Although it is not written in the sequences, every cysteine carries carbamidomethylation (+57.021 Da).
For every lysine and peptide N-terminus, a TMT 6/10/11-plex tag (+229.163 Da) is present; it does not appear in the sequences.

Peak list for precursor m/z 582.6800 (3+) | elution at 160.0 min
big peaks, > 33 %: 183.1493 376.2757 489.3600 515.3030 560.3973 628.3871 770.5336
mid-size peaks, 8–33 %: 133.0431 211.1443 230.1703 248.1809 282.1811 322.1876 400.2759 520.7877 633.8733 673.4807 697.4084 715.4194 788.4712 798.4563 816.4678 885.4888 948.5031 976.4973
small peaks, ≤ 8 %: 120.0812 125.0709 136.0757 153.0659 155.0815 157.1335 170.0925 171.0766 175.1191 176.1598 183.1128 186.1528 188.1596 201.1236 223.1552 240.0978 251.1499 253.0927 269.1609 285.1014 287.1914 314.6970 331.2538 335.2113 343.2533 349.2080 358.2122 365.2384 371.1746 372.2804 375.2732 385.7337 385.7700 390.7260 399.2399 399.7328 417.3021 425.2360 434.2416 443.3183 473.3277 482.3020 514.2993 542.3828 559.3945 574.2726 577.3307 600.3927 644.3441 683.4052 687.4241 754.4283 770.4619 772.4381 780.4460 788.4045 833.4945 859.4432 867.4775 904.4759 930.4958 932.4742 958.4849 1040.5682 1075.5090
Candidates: {"GLDLSTCPIALK": "99%"}
Modifications: only the fixed ones
Error: +1.1 ppm
Bond coverage: 11 of 11
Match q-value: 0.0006
Source protein: Telomerase protein component 1 (TEP1, Q99973)
Position in protein: 165-176
Stretches of unproven order: none
What each peak is: [(133.04, "immonium C(cam)"), (183.11, "int LS-H2O"), (183.15, "int PI-CO"), (201.12, "int LS"), (211.14, "int PI"), (230.17, "cleaved tag"), (282.18, "int PIA"), (287.19, "b1+"), (371.17, "int CPI"), (372.28, "a2+"), (376.28, "y1+"), (385.77, "y5++"), (400.28, "b2+"), (489.36, "y2+"), (515.30, "b3+"), (542.38, "y3-H2O+"), (560.40, "y3+"), (600.39, "a4+"), (628.39, "b4+"), (673.48, "y4+"), (687.42, "a5+"), (697.41, "b5-H2O+"), (715.42, "b5+"), (770.53, "y5+"), (788.47, "a6+"), (798.46, "b6-H2O+"), (816.47, "b6+"), (948.50, "a7+"), (958.48, "b7-H2O+"), (976.50, "b7+")]

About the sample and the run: The sample derives from Homo sapiens. Sample details: material: lung tissue; clinical group: never-smoker lung adenocarcinoma without EGFR or ALK alteration; extract: tryptic peptides, high-pH reversed-phase fraction, global proteome; fraction: 15. The peptides come from proteins digested with trypsin. Data were collected with HCD fragmentation on Q Exactive.